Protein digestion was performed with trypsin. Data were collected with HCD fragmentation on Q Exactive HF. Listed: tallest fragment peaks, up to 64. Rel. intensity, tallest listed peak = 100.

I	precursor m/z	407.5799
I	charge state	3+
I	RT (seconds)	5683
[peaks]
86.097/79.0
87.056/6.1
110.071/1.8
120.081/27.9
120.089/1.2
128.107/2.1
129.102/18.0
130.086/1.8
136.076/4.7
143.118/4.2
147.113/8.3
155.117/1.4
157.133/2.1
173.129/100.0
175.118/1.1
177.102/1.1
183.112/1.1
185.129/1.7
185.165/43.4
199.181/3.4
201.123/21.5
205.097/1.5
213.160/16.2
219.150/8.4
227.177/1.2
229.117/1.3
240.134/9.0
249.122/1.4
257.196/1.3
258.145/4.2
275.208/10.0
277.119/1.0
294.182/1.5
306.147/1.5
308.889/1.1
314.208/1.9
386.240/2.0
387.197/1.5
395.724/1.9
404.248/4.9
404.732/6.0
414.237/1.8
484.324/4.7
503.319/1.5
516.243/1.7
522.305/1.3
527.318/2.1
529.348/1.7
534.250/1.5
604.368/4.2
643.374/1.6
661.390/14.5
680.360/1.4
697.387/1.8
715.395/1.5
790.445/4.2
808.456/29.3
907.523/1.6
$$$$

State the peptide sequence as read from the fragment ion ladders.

The neutral mass calculated from the precursor m/z 407.5799 and charge 3+ is 1219.718 Da.

y-ion ladder, read starting at the C-terminus, from H2O plus a proton (19.018):
y1 147.113: +128.095 = K
y2 275.208: +128.095 = K
y3 404.248: +129.040 = E
y4 503.319: +99.071 = V
y5 604.368: +101.049 = T
y6 661.390: +57.022 = G
y7 808.456: +147.066 = F
y8 907.523: +99.067 = V
Subtract the last y ion from the whole peptide (MH+): 313.20 = a gap (residues unknown)

Series: b; read from: N-terminus; start: a proton (1.007):
b2 201.123: +200.116 = a gap consistent with L/I + S, or T + V
b3 314.208: +113.085 = L/I

These steps get as far as [gap 200.116]LVFGTVEKK, leaving the gaps open. Each L may be isoleucine.

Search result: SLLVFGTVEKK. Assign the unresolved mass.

200.116: SL, 200.116 by calculation
Total: 1219.718 Da calculated, 1219.718 Da from the precursor.

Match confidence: 99%
Fragment annotation: 173.129 = a2 | 86.097 = Imm-L/I | 185.165 = LV-CO internal | 808.456 = y7 | 120.081 = Imm-F | 201.123 = b2 | 129.102 = y1-H2O | 213.160 = LV internal | 661.390 = y6 | 275.208 = y2 | 240.134 = EK-H2O internal | 147.113 = y1 | 404.732 = y7^2 | 404.248 = y3 | 258.145 = EK internal | 790.445 = y7-H2O | 604.368 = y5 | 199.181 = LL-CO internal | 386.240 = y3-H2O | 314.208 = b3 | 395.724 = y7-H2O^2 | 130.086 = y1-NH3 | 643.374 = y6-H2O | 907.523 = y8 | 503.319 = y4 | 205.097 = FG internal | 306.147 = FGT internal | 229.117 = VE internal | 257.196 = y2-H2O | 227.177 = LL internal | 183.112 = b2-H2O | 177.102 = FG-CO internal